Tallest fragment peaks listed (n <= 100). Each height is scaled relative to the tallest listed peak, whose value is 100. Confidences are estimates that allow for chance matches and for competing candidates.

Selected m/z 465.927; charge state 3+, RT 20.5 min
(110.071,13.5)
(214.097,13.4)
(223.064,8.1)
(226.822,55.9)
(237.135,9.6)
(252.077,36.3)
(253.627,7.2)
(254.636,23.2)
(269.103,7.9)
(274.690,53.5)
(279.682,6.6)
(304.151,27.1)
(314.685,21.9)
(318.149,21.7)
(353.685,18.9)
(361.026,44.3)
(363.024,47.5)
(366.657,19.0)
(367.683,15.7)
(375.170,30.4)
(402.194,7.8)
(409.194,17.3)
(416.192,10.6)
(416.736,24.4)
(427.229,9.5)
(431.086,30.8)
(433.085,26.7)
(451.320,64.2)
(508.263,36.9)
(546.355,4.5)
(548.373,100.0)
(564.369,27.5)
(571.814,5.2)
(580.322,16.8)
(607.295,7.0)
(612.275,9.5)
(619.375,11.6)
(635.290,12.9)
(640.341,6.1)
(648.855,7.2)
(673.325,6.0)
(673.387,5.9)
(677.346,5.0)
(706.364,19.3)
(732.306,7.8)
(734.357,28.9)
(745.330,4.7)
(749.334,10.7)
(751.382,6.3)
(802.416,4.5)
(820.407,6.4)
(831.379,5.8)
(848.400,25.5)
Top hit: VHRDPENPK(tmtpro), probability 99%
PTMs: a TMTpro tag on K9
Share of listed intensity explained: 44%
Bond coverage: 6 of 8
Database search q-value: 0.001
Species: Bdellovibrio bacteriovorus
Measured neutral mass: 1394.759 Da
Stretches of unproven order: R3-D4, P5-E6
Fragment assignments: 548.373 y2 | 451.320 y1 | 274.690 y2++ | 508.263 b4 | 734.357 b6 | 848.400 b7 | 254.636 b4++ | 706.364 a6 | 409.194 internal-HRD | 580.322 y7++ | 367.683 b6++ | 110.071 immonium H | 416.192 b7-NH3++ | 237.135 b2 | 648.855 y8++ | 820.407 a7 | 640.341 y8-NH3++ | 831.379 b7-NH3 | 571.814 y7-NH3++

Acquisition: The protease here was trypsin. Mass spectrometer used: Orbitrap Fusion Lumos.